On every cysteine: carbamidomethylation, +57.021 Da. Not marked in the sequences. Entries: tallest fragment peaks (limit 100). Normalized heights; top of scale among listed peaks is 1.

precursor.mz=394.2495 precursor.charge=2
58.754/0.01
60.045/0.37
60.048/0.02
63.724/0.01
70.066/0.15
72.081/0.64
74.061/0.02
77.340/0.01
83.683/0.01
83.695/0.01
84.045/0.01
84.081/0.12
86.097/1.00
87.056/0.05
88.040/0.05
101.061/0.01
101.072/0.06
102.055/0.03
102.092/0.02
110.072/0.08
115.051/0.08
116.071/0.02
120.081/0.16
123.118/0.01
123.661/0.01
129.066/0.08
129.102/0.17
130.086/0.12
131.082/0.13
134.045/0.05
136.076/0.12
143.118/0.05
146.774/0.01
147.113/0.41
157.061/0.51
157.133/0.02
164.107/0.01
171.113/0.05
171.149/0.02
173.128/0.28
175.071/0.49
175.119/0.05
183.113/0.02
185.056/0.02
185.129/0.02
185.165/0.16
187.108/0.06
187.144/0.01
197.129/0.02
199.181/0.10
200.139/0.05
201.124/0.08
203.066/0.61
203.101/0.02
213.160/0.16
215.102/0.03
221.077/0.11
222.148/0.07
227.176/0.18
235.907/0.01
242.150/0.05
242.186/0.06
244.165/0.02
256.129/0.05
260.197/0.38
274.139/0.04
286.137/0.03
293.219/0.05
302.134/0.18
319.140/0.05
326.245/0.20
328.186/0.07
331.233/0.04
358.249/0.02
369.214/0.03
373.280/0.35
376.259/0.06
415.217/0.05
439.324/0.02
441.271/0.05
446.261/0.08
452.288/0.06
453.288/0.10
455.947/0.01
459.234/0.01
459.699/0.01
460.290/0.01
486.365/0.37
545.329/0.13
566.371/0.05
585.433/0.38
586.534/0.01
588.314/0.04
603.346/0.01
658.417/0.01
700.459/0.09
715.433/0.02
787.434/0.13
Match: SDVILLK (confidence 0.99)
Formula: C36H66N8O11; Mass error: -0.8 ppm; Explained intensity: 66%; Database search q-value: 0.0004; Precursor neutral mass: 786.484 Da; Stretches of unproven order: none
Labelled peaks: 86.10 = imm. L/I | 72.08 = imm. V | 203.07 = b2 | 175.07 = a2 | 147.11 = y1 | 260.20 = y2 | 585.43 = y5 | 486.37 = y4 | 60.05 = a1 | 373.28 = y3 | 326.25 = internal VIL | 302.13 = b3 | 227.18 = internal IL | 129.10 = y1-H2O | 185.17 = internal VI-CO | 213.16 = internal VI | 130.09 = y1-NH3 | 84.08 = imm. K-NH3 | 199.18 = internal IL-CO | 700.46 = y6 | 328.19 = internal DVI | 187.11 = internal DV-CO | 242.19 = y2-H2O | 88.04 = imm. D | 441.27 = internal DVIL | 415.22 = b4 | 293.22 = y5²⁺ | 274.14 = a3 | 215.10 = internal DV | 185.06 = b2-H2O | 439.32 = internal VILL

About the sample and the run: Organism: Arabidopsis thaliana. Experimental condition: strain: Col-0; material: root; treatment: biotin 150 µM, 1 h; extract: streptavidin pull-down of biotinylated proteins. The peptides come from proteins digested with trypsin. The mass spectrometer used for acquisition was Q Exactive HF. Peaks come from MaxQuant's processed lists, in which most multiply charged fragments are given as 1+.